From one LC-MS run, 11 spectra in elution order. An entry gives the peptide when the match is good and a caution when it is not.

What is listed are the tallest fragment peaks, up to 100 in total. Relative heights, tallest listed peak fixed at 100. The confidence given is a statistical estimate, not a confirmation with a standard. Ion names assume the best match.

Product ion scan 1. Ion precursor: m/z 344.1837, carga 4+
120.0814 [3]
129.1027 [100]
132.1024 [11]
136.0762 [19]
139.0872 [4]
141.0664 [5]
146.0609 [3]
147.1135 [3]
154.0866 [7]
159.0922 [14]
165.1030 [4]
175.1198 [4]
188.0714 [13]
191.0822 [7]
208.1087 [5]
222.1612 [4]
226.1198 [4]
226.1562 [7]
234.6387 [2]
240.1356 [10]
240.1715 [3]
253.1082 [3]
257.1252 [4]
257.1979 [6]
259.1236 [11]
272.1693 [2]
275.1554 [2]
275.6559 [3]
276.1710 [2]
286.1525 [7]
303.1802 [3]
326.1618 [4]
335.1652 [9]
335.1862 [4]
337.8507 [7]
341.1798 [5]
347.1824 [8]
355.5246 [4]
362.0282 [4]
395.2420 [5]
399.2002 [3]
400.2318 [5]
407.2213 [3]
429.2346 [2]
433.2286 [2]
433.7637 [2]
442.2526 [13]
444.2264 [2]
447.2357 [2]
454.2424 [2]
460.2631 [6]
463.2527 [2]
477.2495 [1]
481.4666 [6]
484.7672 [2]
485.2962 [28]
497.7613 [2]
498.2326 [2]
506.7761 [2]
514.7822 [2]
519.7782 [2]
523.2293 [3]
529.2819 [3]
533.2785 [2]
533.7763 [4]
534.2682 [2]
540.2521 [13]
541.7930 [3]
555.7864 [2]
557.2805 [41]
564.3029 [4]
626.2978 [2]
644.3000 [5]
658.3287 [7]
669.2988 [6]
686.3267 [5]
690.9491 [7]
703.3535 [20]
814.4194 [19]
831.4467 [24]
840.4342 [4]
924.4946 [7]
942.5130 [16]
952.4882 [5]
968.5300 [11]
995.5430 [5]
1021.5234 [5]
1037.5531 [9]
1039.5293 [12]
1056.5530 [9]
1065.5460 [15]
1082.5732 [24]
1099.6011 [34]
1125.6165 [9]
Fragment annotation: 132.1024 = y1 +L; 286.1525 = b2 +RE; 442.2526 = b3 +R; 557.2805 = b4 +D; 686.3267 = b5 +E; 814.4194 = b6 +K; 942.5130 = b7 +K; 1056.5530 = b8 +N; 564.3029 = b9++ +A; 540.2521 = b4-NH3; 669.2988 = b5-NH3; 399.2002 = b6-NH3++; 924.4946 = b7-H2O; 463.2527 = b7-NH3++; 1039.5293 = b8-NH3; 519.7782 = b8-H2O++; 555.7864 = b9-NH3++; 529.2819 = a4; 658.3287 = a5
Leading candidate: RERDEKKNADL
Estimated confidence: 99%
Alternatives: none found
Modifications: none | Elemental formula: C55H96N20O21 | Monoisotopic mass: 1372.7059 Da | Precursor mass error: -0.1 ppm | Bonds covered: 9 of 10 | Measured neutral mass: 1372.706 Da

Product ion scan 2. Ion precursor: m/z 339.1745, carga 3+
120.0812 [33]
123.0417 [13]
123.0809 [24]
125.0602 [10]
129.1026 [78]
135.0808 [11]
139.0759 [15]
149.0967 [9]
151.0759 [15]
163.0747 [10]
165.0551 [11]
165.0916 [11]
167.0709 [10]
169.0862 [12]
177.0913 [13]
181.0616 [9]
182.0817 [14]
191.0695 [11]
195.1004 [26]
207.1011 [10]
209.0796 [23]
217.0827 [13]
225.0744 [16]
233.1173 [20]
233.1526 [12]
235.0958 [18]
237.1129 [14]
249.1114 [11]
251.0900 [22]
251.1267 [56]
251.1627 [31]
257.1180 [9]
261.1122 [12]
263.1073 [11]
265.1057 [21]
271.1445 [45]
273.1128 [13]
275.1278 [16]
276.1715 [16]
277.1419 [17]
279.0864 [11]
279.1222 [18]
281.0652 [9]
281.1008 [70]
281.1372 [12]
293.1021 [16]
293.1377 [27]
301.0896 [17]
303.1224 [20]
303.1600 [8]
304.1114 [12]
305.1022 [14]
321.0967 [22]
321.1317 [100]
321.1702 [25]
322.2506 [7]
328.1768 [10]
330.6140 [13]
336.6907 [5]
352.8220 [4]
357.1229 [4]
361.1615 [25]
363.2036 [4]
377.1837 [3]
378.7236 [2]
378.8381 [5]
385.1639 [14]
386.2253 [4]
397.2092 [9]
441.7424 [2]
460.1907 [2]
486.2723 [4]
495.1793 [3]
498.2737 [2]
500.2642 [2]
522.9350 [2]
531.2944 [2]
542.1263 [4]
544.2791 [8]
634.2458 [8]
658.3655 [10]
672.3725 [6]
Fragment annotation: 182.0817 = y1 +Y; 397.2092 = y3 +KS; 544.2791 = y4 +F; 672.3725 = y5 +K; 336.6907 = y5++; 386.2253 = y6++ +V; 328.1768 = y5-NH3++; 441.7424 = y7-H2O++; 217.0827 = a2; 120.0812 = imm F
Leading candidate: DEVKFKSY
Estimated confidence: 90%
Alternatives: none found
Modifications: none | Elemental formula: C47H70N10O15 | Monoisotopic mass: 1014.5022 Da | Precursor mass error: -0.5 ppm | Bonds covered: 5 of 7 | Measured neutral mass: 1014.502 Da

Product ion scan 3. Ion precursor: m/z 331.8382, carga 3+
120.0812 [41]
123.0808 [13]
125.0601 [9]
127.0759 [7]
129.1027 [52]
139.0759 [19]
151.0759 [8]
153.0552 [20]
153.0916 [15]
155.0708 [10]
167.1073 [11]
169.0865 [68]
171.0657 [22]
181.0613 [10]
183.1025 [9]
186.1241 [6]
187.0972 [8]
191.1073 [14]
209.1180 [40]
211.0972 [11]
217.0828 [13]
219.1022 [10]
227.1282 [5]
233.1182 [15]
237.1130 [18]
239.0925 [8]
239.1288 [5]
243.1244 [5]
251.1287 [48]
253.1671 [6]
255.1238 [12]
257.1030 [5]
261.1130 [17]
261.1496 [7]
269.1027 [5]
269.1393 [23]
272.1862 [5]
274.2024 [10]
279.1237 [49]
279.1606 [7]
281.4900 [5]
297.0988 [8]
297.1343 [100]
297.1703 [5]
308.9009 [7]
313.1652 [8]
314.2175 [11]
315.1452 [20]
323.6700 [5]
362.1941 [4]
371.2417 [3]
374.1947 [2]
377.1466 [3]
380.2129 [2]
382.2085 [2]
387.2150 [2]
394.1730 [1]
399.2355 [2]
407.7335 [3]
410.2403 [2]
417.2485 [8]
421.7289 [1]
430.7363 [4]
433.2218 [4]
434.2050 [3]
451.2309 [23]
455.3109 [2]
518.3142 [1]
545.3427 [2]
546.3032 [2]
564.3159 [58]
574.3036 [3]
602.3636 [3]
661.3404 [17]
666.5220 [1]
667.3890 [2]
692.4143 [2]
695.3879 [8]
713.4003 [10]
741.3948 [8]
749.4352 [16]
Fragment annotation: no ion series assigned
Leading candidate: no confident match
Measured neutral mass: 992.493 Da

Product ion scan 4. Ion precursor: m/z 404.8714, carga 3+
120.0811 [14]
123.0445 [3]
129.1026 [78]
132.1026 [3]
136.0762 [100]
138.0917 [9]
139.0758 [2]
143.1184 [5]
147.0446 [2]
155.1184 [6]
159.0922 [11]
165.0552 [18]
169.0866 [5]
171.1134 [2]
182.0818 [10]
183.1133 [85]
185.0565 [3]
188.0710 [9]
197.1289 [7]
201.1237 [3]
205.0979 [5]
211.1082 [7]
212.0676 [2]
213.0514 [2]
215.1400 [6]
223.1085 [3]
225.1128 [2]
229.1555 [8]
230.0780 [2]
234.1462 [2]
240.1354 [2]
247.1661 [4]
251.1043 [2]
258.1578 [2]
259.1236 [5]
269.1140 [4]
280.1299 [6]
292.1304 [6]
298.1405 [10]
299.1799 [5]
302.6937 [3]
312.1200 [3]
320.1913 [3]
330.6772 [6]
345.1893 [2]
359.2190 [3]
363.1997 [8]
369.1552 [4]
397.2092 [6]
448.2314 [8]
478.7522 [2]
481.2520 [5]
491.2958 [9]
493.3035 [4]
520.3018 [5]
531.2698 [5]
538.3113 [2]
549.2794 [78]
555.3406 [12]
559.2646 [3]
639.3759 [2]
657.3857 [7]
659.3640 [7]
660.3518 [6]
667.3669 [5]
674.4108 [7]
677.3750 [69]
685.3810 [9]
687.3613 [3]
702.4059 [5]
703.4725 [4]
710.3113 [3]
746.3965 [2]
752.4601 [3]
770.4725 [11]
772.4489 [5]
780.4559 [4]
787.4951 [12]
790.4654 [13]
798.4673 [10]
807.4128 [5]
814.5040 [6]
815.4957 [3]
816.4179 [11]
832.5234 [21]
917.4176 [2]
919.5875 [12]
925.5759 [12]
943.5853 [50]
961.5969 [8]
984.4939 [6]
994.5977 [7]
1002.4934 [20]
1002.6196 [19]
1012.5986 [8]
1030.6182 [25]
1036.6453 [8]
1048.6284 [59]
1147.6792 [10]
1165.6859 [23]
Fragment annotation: no ion series assigned
Leading candidate: unassigned
Measured neutral mass: 1211.592 Da

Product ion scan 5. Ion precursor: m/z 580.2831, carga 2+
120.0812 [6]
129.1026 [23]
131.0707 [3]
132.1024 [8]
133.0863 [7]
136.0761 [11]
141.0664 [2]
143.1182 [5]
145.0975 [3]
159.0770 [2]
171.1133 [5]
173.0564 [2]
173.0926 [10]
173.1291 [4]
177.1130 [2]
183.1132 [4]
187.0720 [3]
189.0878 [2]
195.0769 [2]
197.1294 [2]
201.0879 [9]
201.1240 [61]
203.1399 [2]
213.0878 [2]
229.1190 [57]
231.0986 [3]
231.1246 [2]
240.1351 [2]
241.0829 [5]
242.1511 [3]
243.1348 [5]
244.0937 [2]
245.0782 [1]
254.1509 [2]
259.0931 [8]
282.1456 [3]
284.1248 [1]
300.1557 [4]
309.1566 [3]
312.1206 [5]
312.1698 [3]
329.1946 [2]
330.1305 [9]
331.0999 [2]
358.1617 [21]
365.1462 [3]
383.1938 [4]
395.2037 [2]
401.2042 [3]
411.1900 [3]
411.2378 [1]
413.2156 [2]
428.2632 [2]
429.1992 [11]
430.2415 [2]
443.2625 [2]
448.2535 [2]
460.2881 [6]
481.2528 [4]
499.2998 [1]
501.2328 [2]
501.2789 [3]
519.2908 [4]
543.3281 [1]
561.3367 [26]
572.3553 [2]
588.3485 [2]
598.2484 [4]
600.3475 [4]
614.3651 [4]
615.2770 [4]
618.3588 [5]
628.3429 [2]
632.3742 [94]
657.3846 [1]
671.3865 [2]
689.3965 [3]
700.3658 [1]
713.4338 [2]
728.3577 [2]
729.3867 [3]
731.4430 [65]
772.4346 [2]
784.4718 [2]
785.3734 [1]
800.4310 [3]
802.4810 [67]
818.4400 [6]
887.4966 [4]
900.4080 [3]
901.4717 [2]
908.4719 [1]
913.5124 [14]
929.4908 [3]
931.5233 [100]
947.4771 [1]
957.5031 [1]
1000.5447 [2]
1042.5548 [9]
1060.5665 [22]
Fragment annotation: 132.1024 = y1 +L; 501.2328 = b4; 615.2770 = b5 +N; 728.3577 = b6 +I; 785.3734 = b7 +G; 900.4080 = b8 +D; 242.1511 = y2-H2O; 243.1348 = y2-NH3; 358.1617 = y3-NH3; 240.1351 = b2-H2O; 598.2484 = b5-NH3; 700.3658 = a6
Leading candidate: KENENIGDQL
Estimated confidence: 90%
Alternatives: none found
Modifications: none | Elemental formula: C47H78N14O20 | Monoisotopic mass: 1158.5517 Da | Precursor mass error: -0.0 ppm | Bonds covered: 6 of 9 | Measured neutral mass: 1158.552 Da

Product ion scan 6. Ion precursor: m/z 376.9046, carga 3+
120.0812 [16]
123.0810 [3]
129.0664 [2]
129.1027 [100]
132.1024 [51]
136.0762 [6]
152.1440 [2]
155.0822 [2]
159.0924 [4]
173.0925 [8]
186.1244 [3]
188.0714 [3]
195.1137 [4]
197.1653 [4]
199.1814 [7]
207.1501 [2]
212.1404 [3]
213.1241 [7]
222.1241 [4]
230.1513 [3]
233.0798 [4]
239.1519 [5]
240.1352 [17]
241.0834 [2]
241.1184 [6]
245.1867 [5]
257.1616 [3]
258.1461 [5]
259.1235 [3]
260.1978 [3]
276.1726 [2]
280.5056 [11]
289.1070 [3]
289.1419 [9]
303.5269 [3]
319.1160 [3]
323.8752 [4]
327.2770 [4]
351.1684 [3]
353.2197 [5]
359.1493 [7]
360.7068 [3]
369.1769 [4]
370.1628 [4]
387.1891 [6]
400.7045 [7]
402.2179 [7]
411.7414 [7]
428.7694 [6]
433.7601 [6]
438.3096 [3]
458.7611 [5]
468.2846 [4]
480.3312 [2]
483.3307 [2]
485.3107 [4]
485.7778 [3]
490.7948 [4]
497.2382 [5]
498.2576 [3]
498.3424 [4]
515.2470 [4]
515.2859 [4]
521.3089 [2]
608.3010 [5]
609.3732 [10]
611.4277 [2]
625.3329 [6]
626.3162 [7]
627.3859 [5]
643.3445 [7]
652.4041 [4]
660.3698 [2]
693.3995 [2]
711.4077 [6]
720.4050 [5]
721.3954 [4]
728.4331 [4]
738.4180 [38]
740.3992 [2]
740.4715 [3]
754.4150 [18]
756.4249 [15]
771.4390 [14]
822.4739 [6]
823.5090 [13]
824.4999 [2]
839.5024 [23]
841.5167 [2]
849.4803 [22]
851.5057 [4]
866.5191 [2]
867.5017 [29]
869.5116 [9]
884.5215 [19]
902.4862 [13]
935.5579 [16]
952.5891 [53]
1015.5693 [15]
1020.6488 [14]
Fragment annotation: 132.1024 = y1 +L; 245.1867 = y2 +I; 258.1461 = b2 +KE; 387.1891 = b3 +E; 515.2859 = b4 +K; 643.3445 = b5 +Q; 771.4390 = b6 +K; 884.5215 = b7 +L; 240.1352 = b2-H2O; 241.1184 = b2-NH3; 369.1769 = b3-H2O; 370.1628 = b3-NH3; 498.2576 = b4-NH3; 625.3329 = b5-H2O; 626.3162 = b5-NH3; 754.4150 = b6-NH3; 866.5191 = b7-H2O; 867.5017 = b7-NH3; 433.7601 = b7-H2O++; 490.7948 = b8-NH3++; 230.1513 = a2; 483.3307 = internal-QKLI; 498.3424 = internal-KQKL; 515.2470 = internal-EEKQ
Leading candidate: KEEKQKLIL
Estimated confidence: 99%
Alternatives: none found
Modifications: none | Elemental formula: C51H93N13O15 | Monoisotopic mass: 1127.6914 Da | Precursor mass error: +0.5 ppm | Bonds covered: 7 of 8 | Measured neutral mass: 1127.692 Da

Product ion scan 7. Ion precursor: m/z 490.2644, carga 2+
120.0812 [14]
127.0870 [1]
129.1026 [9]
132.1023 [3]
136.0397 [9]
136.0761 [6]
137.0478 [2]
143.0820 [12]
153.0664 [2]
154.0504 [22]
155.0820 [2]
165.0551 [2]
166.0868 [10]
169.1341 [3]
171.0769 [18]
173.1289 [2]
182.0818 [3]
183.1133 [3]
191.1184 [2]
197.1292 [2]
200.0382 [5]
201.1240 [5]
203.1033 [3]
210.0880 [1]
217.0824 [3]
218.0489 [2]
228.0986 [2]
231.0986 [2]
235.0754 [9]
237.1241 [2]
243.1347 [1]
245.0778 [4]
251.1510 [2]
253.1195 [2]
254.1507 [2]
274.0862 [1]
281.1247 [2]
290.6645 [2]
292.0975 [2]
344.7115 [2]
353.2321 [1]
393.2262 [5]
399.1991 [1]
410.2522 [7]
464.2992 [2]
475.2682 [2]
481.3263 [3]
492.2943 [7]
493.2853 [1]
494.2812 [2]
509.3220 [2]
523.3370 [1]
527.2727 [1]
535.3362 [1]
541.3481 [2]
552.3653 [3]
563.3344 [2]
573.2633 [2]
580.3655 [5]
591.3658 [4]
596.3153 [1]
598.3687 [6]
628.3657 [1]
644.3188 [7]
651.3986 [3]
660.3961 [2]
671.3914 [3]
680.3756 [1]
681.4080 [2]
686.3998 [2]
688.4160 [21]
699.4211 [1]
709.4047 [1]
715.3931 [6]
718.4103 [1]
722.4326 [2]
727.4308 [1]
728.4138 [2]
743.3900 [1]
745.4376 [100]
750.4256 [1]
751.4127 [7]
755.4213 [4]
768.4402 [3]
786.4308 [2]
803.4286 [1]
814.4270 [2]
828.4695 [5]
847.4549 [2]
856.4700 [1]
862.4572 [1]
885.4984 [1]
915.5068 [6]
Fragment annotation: no ion series assigned
Leading candidate: no reliable match
Measured neutral mass: 978.514 Da

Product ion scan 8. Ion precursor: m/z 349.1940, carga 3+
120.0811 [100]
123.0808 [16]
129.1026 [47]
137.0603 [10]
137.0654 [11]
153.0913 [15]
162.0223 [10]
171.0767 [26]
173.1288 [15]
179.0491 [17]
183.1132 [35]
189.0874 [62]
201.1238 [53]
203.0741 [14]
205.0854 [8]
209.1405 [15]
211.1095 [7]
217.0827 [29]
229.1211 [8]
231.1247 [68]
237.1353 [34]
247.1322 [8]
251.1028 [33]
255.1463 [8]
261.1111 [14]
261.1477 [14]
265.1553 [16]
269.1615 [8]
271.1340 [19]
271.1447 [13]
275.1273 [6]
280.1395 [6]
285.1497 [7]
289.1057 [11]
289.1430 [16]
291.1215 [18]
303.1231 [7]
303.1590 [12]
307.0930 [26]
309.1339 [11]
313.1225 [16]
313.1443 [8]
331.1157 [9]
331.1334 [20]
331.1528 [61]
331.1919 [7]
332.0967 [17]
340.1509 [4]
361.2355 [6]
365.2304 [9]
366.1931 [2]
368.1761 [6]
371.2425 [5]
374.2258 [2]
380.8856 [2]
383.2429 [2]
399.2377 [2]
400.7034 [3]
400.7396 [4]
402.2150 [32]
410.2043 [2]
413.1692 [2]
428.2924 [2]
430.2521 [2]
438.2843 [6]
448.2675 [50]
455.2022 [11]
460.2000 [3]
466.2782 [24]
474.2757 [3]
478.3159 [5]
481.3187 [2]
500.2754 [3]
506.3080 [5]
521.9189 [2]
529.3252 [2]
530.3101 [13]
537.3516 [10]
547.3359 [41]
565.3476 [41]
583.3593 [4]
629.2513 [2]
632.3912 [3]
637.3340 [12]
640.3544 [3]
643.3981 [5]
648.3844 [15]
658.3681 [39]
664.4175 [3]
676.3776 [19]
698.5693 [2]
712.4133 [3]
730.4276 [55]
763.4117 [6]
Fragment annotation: 265.1553 = y2 +VF; 402.2150 = y3 +H; 530.3101 = y4 +K; 643.3981 = y5 +L; 730.4276 = y6 +S; 217.0827 = b2 +SE; 712.4133 = y6-H2O; 763.4117 = b7-H2O; 189.0874 = a2; 365.2304 = internal-KHV; 466.2782 = internal-SLKH; 478.3159 = internal-LKHV; 120.0811 = imm F
Leading candidate: SEVSLKHVF
Estimated confidence: 99%
Alternatives: none found
Modifications: none | Elemental formula: C48H76N12O14 | Monoisotopic mass: 1044.5604 Da | Precursor mass error: -0.2 ppm | Bonds covered: 6 of 8 | Measured neutral mass: 1044.560 Da

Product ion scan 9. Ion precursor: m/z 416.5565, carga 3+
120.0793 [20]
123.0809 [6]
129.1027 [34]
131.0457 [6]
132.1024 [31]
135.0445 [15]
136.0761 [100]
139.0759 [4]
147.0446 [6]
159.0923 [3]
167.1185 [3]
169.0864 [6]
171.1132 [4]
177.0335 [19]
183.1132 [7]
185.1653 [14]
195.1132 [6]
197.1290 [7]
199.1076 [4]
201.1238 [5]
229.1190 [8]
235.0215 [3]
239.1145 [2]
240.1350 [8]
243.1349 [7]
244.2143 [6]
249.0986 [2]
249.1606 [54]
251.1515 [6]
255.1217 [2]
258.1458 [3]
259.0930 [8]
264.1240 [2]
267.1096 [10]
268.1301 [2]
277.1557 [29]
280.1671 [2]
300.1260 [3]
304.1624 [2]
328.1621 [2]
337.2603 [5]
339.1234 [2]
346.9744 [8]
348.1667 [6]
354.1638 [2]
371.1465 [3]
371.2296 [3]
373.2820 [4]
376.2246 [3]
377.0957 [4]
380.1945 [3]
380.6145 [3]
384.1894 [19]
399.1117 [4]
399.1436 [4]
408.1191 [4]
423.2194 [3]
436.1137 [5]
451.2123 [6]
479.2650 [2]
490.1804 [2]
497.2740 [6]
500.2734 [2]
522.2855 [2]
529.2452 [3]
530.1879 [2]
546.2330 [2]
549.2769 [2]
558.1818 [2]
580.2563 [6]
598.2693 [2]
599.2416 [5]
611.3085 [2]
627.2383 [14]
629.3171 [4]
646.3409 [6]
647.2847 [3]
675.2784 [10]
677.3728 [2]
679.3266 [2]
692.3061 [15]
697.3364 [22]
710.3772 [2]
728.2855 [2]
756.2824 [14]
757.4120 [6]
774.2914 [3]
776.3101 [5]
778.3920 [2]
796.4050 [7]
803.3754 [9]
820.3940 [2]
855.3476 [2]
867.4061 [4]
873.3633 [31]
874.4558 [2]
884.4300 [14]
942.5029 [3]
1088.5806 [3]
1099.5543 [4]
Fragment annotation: 132.1024 = y1 +L; 258.1458 = b2 +KE; 371.2296 = b3 +L; 500.2734 = b4 +E; 629.3171 = b5 +E; 757.4120 = b6 +K; 243.1349 = y2-H2O; 240.1350 = b2-H2O; 611.3085 = b5-H2O
Leading candidate: KELEEKVMEL
Estimated confidence: 90%
Alternatives: none found
Modifications: none | Elemental formula: C54H94N12O19S | Monoisotopic mass: 1246.6479 Da | Precursor mass error: -0.2 ppm | Bonds covered: 6 of 9 | Measured neutral mass: 1246.648 Da

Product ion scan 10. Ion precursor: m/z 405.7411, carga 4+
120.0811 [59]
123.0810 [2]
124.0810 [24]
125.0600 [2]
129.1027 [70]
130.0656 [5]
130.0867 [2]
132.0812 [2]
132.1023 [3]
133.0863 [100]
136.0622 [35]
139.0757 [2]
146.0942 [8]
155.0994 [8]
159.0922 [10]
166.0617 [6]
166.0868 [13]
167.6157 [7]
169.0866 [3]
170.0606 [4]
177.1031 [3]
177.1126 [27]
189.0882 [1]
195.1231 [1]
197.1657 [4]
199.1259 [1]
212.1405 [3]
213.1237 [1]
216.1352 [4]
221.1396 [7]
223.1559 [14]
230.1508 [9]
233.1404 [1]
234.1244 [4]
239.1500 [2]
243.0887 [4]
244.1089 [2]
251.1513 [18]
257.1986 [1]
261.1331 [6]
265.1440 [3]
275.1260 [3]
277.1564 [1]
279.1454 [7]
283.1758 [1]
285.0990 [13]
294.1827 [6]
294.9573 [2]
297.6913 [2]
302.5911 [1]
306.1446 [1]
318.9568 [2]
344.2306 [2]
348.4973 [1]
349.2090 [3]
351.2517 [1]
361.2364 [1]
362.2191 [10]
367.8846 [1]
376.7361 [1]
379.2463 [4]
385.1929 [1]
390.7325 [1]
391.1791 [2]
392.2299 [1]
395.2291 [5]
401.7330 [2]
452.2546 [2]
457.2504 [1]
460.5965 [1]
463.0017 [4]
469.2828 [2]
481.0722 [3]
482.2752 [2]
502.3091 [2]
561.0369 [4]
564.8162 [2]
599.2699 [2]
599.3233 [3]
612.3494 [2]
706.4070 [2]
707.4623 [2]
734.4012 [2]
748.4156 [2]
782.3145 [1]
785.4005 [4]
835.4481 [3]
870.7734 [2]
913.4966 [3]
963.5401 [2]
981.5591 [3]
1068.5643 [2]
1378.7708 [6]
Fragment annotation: 166.0868 = y1 +F; 294.1827 = y2 +K; 395.2291 = y3 +T; 599.3233 = y5 +GF; 785.4005 = y6 +W; 913.4966 = y7 +K; 457.2504 = y7++; 564.8162 = y9++ +SK; 1378.7708 = y11 +HI; 379.2463 = b3 +KIH; 707.4623 = b6 +ISK; 277.1564 = y2-NH3; 612.3494 = y10-H2O++; 361.2364 = b3-H2O; 362.2191 = b3-NH3; 351.2517 = a3; 306.1446 = internal-GFT; 344.2306 = internal-SKK; 391.1791 = internal-WGF; 120.0811 = imm F; 159.0922 = imm W
Leading candidate: KIHISKKWGFTKF
Estimated confidence: 99%
Alternatives: none found
Modifications: none | Elemental formula: C80H122N20O16 | Monoisotopic mass: 1618.9348 Da | Precursor mass error: +0.3 ppm | Bonds covered: 9 of 12 | Measured neutral mass: 1618.935 Da

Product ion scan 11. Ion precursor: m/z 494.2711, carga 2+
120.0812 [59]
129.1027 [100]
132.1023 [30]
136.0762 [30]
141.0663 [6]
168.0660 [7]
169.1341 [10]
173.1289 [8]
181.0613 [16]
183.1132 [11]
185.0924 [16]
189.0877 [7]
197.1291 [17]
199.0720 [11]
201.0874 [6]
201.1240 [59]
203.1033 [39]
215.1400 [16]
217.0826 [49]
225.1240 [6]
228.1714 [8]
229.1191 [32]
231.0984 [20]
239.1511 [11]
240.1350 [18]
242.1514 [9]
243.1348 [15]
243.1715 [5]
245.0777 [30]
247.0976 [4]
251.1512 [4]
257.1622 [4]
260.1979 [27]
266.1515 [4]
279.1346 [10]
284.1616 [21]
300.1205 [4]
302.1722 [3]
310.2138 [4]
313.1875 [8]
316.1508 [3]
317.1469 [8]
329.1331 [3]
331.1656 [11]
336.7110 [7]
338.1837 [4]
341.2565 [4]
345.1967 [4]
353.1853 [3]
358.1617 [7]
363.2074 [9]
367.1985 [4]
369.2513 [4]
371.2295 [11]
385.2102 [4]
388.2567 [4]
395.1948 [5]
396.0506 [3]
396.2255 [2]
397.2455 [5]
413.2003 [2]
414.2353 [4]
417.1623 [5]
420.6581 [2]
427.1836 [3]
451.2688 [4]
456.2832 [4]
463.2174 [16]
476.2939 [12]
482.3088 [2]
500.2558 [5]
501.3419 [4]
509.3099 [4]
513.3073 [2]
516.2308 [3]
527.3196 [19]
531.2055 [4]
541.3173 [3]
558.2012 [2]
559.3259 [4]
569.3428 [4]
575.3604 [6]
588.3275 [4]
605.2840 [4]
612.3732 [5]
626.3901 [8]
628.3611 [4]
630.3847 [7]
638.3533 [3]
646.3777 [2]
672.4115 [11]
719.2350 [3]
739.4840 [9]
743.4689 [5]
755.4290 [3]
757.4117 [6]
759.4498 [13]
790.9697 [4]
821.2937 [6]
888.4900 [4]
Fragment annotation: 132.1023 = y1 +L; 260.1979 = y2 +K; 388.2567 = y3 +Q; 501.3419 = y4 +I; 630.3847 = y5 +E; 743.4689 = y6 +L; 245.0777 = b2 +DE; 358.1617 = b3 +L; 243.1715 = y2-NH3; 371.2295 = y3-NH3; 612.3732 = y5-H2O; 217.0826 = a2
Leading candidate: DELEIQKL
Estimated confidence: 98%
Alternatives: none found
Modifications: none | Elemental formula: C43H74N10O16 | Monoisotopic mass: 986.5284 Da | Precursor mass error: -0.8 ppm | Bonds covered: 6 of 7 | Measured neutral mass: 986.528 Da

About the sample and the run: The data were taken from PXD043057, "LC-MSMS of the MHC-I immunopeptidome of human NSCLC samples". The sample material stems from Homo sapiens. Conditions of this sample: material: lung tumor tissue; clinical group: non-small cell lung carcinoma; extract: MHC class I immunoprecipitation (W6/32), eluted peptides. Was there a digestion step? No, the peptides were measured without protease treatment. MS/MS acquired on orbitrap.